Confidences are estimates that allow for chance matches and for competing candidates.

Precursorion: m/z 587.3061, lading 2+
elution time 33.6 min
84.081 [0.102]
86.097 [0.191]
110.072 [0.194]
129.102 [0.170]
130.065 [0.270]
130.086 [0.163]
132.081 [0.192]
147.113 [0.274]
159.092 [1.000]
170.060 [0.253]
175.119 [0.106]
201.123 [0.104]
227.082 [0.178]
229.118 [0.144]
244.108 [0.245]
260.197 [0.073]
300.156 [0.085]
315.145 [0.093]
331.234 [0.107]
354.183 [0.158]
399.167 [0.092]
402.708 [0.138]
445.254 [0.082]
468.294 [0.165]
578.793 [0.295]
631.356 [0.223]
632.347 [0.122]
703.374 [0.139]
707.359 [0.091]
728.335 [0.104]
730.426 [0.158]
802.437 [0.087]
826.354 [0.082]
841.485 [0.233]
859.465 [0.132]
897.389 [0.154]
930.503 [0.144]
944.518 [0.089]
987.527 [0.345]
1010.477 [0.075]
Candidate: WGAEVYHALK
Probability: 99%
PTMs: none
Formula: C56H80N14O14
Monoisotopic mass: 1172.5978 Da
Explained intensity: 58%
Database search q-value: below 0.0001
Protein's organism: Frankia alni
Order not fixed by the main ion series: none
Ions assigned: y1 (147.113), y2 (260.197), y3 (331.234), y4 (468.294), y5 (631.356), y6 (730.426), y7 (859.465), y8 (930.503), y9 (987.527), b2 (244.108), b3 (315.145), y1-H2O (129.102), y1-NH3 (130.086), precursor-NH3 2+ (578.793), imm. K-NH3 (84.081), imm. L/I (86.097), imm. H (110.072), imm. W (159.092)
Likely co-fragmented peptide: VEAAVAASLADR, 2+, precursor 586.82. Ions: y1 (175.119), b2 (229.118), b3 (300.156), y7 (703.374), y8 (802.437), y10 (944.518)

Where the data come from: Sample source (organism): Frankia alni ACN14a. Recorded for this sample: strain: ACN14a. Protease used: trypsin. MS used: Q Exactive.